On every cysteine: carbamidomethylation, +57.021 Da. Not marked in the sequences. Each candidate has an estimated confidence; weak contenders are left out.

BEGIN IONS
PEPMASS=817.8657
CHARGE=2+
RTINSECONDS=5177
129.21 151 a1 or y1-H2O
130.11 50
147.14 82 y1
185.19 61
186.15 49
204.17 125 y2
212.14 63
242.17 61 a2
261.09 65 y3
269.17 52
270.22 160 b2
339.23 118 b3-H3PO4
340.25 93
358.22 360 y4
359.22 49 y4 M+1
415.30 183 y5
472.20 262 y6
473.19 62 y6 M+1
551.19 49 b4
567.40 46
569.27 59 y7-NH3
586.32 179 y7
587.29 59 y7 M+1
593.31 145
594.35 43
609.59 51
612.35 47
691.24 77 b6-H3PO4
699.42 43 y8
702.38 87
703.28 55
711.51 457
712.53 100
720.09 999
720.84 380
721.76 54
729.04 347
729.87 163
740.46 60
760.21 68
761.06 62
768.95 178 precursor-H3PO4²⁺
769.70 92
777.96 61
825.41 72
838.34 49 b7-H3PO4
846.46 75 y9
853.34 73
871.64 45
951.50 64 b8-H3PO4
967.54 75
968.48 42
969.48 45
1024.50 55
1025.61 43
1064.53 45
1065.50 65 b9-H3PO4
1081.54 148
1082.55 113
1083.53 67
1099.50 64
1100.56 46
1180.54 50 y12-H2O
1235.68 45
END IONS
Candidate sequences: {"RIS[Phospho]NGT[Phospho]FINGGPGGK": "near certain, 99%"}
Calculated monoisotopic mass: 1633.7015 Da | Cleavages seen: 11 of 14 | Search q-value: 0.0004 | Source protein: Protein SLG1 (SLG1, P54867) | Residues whose order the peaks leave open: R1-I2, S3-N4, G5-T6

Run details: Species: Saccharomyces cerevisiae. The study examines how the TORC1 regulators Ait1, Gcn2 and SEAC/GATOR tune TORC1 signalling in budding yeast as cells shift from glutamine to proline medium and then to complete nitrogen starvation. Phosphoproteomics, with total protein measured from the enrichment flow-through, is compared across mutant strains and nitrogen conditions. For digestion, trypsin was used. Spectra were acquired on Orbitrap Fusion Lumos. Low-resolution MS/MS; allow 0.5 m/z on fragment masses.